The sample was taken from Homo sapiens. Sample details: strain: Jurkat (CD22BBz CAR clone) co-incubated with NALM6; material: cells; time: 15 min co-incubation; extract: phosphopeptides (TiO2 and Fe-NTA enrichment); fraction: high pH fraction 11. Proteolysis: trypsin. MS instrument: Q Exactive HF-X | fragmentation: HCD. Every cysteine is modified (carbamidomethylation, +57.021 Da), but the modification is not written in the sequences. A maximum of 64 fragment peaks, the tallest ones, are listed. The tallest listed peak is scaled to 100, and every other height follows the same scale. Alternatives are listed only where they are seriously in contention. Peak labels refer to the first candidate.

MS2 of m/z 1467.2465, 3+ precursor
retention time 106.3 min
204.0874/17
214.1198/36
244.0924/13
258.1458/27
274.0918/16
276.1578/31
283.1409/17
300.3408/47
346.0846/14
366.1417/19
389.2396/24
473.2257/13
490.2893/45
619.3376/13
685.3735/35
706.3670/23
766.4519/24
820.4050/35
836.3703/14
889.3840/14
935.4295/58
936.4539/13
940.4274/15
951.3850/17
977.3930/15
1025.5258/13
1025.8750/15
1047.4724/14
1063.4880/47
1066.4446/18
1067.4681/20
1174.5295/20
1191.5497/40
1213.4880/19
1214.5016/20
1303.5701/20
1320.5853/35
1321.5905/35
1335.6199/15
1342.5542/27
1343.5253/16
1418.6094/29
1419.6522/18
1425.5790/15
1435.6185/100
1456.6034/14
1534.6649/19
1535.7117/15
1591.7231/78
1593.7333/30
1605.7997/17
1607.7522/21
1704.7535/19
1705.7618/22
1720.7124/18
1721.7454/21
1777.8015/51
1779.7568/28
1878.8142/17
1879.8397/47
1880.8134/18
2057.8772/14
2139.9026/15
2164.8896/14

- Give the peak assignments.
  214.1198	b2
244.0924	internal-QD
258.1458	y2-H2O
276.1578	y2
283.1409	b3-H2O
389.2396	y3
473.2257	internal-ETIE
490.2893	y4
619.3376	y5
706.3670	y6
820.4050	y7
836.3703	b7
889.3840	y16++
935.4295	y8
1025.8750	b17-H3PO4++
1063.4880	y9
1066.4446	b9
1174.5295	y10-NH3
1191.5497	y10
1213.4880	b10
1214.5016	b10 iso1
1303.5701	y11-NH3
1320.5853	y11
1321.5905	y11 iso1
1342.5542	b11
1418.6094	y12-NH3
1425.5790	b12-H3PO4
1435.6185	y12
1534.6649	y13
1591.7231	y14
1777.8015	y16
1878.8142	y17

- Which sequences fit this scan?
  {"NVSYKEDDDFET(ph)DS(ph)DDLIEMTGEGVDEQQDNSETIEK": "98%"}

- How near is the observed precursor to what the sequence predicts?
  Taking 1467.2383 as the calculated m/z, the error equals +5.6 ppm.

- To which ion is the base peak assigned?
  For m/z 1435.6185, the assignment is y12: the last 12 residues (DEQQDNSETIEK), charge 1+.

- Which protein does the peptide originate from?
  Chromodomain-helicase-DNA-binding protein 2 (CHD2, O14647), residues 229 to 265.